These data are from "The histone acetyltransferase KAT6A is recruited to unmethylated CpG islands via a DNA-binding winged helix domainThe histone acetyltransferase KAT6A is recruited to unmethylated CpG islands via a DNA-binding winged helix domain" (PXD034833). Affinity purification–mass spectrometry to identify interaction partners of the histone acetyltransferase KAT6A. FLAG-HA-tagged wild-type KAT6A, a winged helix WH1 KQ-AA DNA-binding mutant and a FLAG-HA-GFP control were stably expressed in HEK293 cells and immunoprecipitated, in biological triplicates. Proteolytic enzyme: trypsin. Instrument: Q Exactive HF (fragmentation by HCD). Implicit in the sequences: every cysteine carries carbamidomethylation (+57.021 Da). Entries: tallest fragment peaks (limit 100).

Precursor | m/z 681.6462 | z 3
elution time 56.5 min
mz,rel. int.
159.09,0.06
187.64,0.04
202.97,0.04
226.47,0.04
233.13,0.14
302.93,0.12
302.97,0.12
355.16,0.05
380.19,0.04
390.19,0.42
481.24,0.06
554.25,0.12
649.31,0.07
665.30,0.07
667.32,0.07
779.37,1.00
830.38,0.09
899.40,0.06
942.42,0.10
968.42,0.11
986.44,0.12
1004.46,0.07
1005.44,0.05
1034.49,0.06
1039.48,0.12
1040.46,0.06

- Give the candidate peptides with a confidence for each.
  EIHTWYSSPYPQEYSR (99%)

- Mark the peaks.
  - y4, 554.25
- y6, 779.37
- y6 2+, 390.19
- y7, 942.42
- y8, 1039.48
- b3, 380.19
- b4, 481.24
- b5, 667.32
- b6, 830.38
- b8, 1004.46
- y5-NH3, 665.30
- b5-H2O, 649.31
- b7-H2O, 899.40
- b8-H2O, 986.44
- internal-PQE, 355.16
- W immonium, 159.09

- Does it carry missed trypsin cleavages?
  None present.

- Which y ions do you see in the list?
  y4, y6, y7 and y8.

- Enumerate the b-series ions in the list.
  b3, b4, b5, b6 and b8.

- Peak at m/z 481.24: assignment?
  The peak at m/z 481.24 comes from b4, that is, the first 4 residues (EIHT), charge 1+.